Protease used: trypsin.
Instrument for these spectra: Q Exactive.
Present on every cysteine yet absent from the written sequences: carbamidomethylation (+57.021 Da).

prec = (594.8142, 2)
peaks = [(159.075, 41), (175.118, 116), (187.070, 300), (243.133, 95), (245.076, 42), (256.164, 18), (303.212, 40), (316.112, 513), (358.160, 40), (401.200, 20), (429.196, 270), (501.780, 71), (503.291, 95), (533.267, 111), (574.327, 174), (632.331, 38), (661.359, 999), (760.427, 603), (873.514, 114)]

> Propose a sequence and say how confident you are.
ADELVASAQ(+0.98)RK, 95%

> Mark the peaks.
159.075 [a_2], 187.070 [b_2], 243.133 [int(EL)], 245.076 [int(DE)], 303.212 [y_2], 316.112 [b_3], 358.160 [int(DEL)], 401.200 [a_4], 429.196 [b_4], 501.780 [y_9(2+)], 503.291 [y_4], 661.359 [y_6], 760.427 [y_7], 873.514 [y_8]

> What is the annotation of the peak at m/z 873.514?
The ion y_8 gives the peak at m/z 873.514; it corresponds to the last 8 residues (LVASAQRK), charge 1+.

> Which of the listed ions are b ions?
b2, b3 and b4.

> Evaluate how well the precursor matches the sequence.
The error is -0.6 ppm relative to the theoretical m/z of 594.8146.